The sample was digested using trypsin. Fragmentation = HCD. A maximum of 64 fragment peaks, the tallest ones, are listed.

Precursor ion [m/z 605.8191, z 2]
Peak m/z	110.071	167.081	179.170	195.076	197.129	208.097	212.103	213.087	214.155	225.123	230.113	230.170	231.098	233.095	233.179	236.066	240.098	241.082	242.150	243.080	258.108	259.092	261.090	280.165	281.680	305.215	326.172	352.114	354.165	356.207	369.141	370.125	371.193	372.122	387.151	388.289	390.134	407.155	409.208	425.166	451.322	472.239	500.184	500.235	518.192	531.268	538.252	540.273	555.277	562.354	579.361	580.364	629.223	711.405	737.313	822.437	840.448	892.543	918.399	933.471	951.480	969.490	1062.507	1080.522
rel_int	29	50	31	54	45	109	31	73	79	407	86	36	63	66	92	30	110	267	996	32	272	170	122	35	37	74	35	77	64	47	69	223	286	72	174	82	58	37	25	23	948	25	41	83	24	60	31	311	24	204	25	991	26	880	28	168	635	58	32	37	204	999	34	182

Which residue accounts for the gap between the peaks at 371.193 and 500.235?
That is a gap of 129.042, so it matches glutamate (E) (residue mass 129.043).

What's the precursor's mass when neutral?
With 1.00728 as the proton mass, (m/z − 1.00728) × 2 = 1209.624 Da.

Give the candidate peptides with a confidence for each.
IQEEMEK(tmtpro)
Estimated confidence: confident, 98%

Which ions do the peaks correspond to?
451.322 = y1 | 580.364 = y2 | 711.405 = y3 | 840.448 = y4 | 969.490 = y5 | 242.150 = b2 | 371.193 = b3 | 500.235 = b4 | 562.354 = y2-H2O | 822.437 = y4-H2O | 951.480 = y5-H2O | 1080.522 = y6-NH3 | 540.273 = y6-H2O^2 | 225.123 = b2-NH3 | 354.165 = b3-NH3 | 214.155 = a2 | 472.239 = a4 | 230.113 = int. QE-CO | 231.098 = int. EE-CO | 233.095 = int. EM-CO | 240.098 = int. QE-H2O | 241.082 = int. EE-H2O | 243.080 = int. EM-H2O | 258.108 = int. QE | 259.092 = int. EE | 261.090 = int. EM | 369.141 = int. QEE-H2O | 372.122 = int. EEM-H2O | 387.151 = int. QEE | 390.134 = int. EEM | 518.192 = int. QEEM | 305.215 = intact tag

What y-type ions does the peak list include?
y1, y2, y3, y4 and y5.